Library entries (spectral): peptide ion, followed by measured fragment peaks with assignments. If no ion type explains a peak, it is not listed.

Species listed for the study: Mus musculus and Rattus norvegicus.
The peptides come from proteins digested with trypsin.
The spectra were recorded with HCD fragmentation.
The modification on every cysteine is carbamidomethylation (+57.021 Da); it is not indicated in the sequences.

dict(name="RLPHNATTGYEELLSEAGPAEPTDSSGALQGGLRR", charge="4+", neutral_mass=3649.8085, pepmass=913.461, mz_array=[101.07, 169.10, 175.12, 270.19, 474.75, 504.30, 551.31, 556.28, 620.80, 676.33, 676.82, 685.33, 689.39, 707.87, 732.86, 741.87, 772.40, 790.43, 798.41, 807.91, 832.92, 841.93, 842.42, 856.44, 875.94, 884.95, 897.44, 906.45, 920.47, 941.97, 948.50, 970.47, 975.98, 976.48, 984.99, 1028.50, 1076.53, 1085.05, 1101.61, 1111.55, 1141.59, 1369.64, 1370.66, 1454.75, 1482.73], intensity_array=[79, 40, 72, 109, 45, 70, 145, 101, 223, 51, 49, 858, 47, 317, 57, 605, 53, 61, 290, 73, 139, 118, 114, 617, 63, 999, 129, 84, 622, 90, 42, 62, 47, 83, 187, 777, 42, 229, 122, 53, 60, 98, 65, 44, 72], assignment=["imm. Q", "internal PA", "y1", "b2", "b9(2+)", "b4", "y11(2+)", "b10(2+)", "b11(2+)", "b12-H2O(2+)", "b12-NH3(2+)", "b12(2+)", "b6", "y14(2+)", "b13-H2O(2+)", "b13(2+)", "y15(2+)", "b7", "b14(2+)", "y16(2+)", "b15-H2O(2+)", "b15(2+)", "b15(2+) M+1", "y17(2+)", "y18-H2O(2+)", "y18(2+)", "b16-H2O(2+)", "b16(2+)", "y19(2+)", "b17(2+)", "b9", "b18(2+)", "y20-H2O(2+)", "y20-NH3(2+)", "y20(2+)", "y21(2+)", "y22-NH3(2+)", "y22(2+)", "y11", "b10", "y23(2+)", "b12", "b12 M+1", "a13", "b13"])
Certainty: 0.99

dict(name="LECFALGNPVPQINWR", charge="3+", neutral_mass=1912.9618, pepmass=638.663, mz_array=[101.07, 102.06, 120.08, 133.04, 144.08, 159.09, 169.13, 171.11, 172.07, 175.12, 185.13, 197.13, 215.14, 226.12, 228.14, 242.15, 243.13, 361.20, 379.15, 398.71, 403.16, 407.22, 492.22, 588.32, 603.25, 621.27, 716.39, 734.36, 791.39, 796.41, 813.43, 888.39, 905.41, 906.43, 1009.57], intensity_array=[58, 26, 193, 27, 22, 50, 156, 28, 31, 140, 24, 36, 83, 51, 35, 20, 47, 25, 54, 25, 19, 140, 36, 83, 22, 53, 28, 60, 53, 26, 999, 101, 137, 39, 33], assignment=["imm. Q", "imm. E", "imm. F", "imm. C(cam)", "internal GN-CO", "imm. W", "internal PV-CO", "internal LG", "internal GN", "y1", "internal AL", "internal PV", "a2", "internal PQ", "internal IN", "internal QI", "b2", "y2", "internal CFA", "y6-NH3(2+)", "b3", "y6(2+)", "internal CFAL", "y4", "b5-H2O", "b5", "y5", "b6", "b7", "y6-NH3", "y6", "b8-NH3", "b8", "b8 M+1", "y8"])
Certainty: 0.99

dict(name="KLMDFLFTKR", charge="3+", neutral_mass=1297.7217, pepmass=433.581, mz_array=[104.05, 120.08, 158.09, 175.12, 217.14, 245.13, 247.07, 276.17, 303.21, 332.71, 387.24, 394.14, 404.26, 406.24, 427.90, 471.23, 488.25, 529.27, 533.32, 534.31, 551.33, 607.33, 618.29, 635.32, 664.42, 748.40, 811.48, 926.50], intensity_array=[57, 999, 38, 239, 150, 35, 74, 77, 89, 36, 33, 79, 423, 41, 48, 102, 110, 74, 63, 89, 806, 42, 93, 210, 182, 63, 135, 214], assignment=["imm. M", "imm. F", "y1-NH3", "y1", "internal LM-CO", "internal LM", "internal MD", "y4(2+)", "y2", "y5(2+)", "y3-NH3", "internal MDF", "y3", "y6(2+)", "parent-NH3(3+)", "b4-NH3", "b4", "y8(2+)", "y4-H2O", "y4-NH3", "y4", "a5", "b5-NH3", "b5", "y5", "b6", "y6", "y7"])
Certainty: 0.99

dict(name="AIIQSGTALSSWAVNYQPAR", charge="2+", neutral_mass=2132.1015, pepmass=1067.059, mz_array=[101.07, 157.13, 175.12, 185.13, 216.10, 242.15, 298.21, 329.18, 343.21, 355.24, 426.27, 471.27, 634.33, 653.36, 724.40, 742.41, 748.37, 847.45, 909.44, 918.47, 1104.55, 1191.59, 1278.62, 1391.70, 1462.73, 1563.79, 1564.79, 1620.82, 1707.82], intensity_array=[95, 336, 299, 516, 97, 405, 247, 149, 880, 86, 85, 329, 130, 89, 201, 180, 561, 427, 77, 495, 339, 502, 999, 552, 329, 135, 143, 321, 297], assignment=["imm. Q", "a2", "y1", "b2", "internal QS", "internal IQ", "b3", "internal IQS", "y3", "internal IIQ", "b4", "y4", "y5", "b7-H2O", "b8-H2O", "b8", "y6", "y7", "y17-H2O(2+)", "y8", "y9", "y10", "y11", "y12", "y13", "y14", "y14 M+1", "y15", "y16"])
Certainty: 0.99

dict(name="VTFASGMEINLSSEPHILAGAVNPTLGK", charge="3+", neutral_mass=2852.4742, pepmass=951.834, mz_array=[102.06, 104.05, 110.07, 120.08, 129.10, 130.09, 147.11, 171.11, 173.13, 183.11, 191.12, 201.12, 204.13, 219.11, 221.13, 235.12, 249.12, 306.14, 317.22, 320.16, 330.18, 348.19, 405.14, 419.23, 470.26, 515.32, 629.35, 694.41, 845.95, 856.48, 857.49, 902.50, 903.00, 927.52, 928.51, 959.52, 960.01, 1016.06, 1040.61, 1080.58, 1153.70, 1174.61, 1209.60, 1218.14, 1327.18, 1387.80, 1690.92], intensity_array=[73, 111, 158, 999, 231, 97, 236, 84, 322, 253, 83, 315, 198, 107, 138, 105, 120, 80, 132, 162, 567, 163, 79, 120, 167, 482, 182, 140, 159, 240, 119, 76, 139, 264, 122, 282, 241, 208, 299, 339, 130, 228, 106, 346, 91, 430, 93], assignment=["imm. E", "imm. M", "imm. H", "imm. F", "y1-H2O", "y1-NH3", "y1", "internal AV", "a2", "b2-H2O", "internal FA-CO", "b2", "y2", "internal FA", "internal TF-CO", "internal PH", "internal TF", "internal FAS", "y3", "internal TFA", "b3-H2O", "b3", "internal SGME", "b4", "internal EINL", "y5", "y6", "y14(2+)", "y17(2+)", "y9", "y9 M+1", "y18(2+)", "y18(2+) M+1", "y10", "y10 M+1", "y19(2+)", "y19(2+) M+1", "y20(2+)", "y11", "y21(2+)", "y12", "y23(2+)", "b24-H2O(2+)", "y24(2+)", "y26(2+)", "y14", "y17"])
Certainty: 0.99

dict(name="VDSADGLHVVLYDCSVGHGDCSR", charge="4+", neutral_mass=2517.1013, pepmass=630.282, mz_array=[110.07, 133.04, 136.08, 175.12, 187.11, 215.10, 366.15, 394.65, 422.18, 567.72, 594.23, 620.93, 625.23, 677.64, 677.98, 706.76, 731.28, 739.65, 763.30, 768.68, 788.31, 795.36, 807.02, 812.84, 862.37, 887.39, 894.41, 930.89, 974.40, 1249.45], intensity_array=[848, 150, 485, 703, 950, 943, 296, 261, 357, 455, 738, 271, 165, 189, 361, 336, 352, 175, 352, 513, 999, 151, 701, 576, 416, 152, 172, 280, 173, 138], assignment=["imm. H", "imm. C(cam)", "imm. Y", "y1", "a2", "b2", "y6(2+)", "y7(2+)", "y3", "y10(2+)", "y5", "y16(3+)", "y11(2+)", "y18(3+)", "y18(3+) M+1", "y12(2+)", "y6", "y20(3+)", "y13(2+)", "y21(3+)", "y7", "b8", "y22(3+)", "y14(2+)", "y15(2+)", "y8", "b9", "y16(2+)", "y9", "y11"])
Certainty: 0.99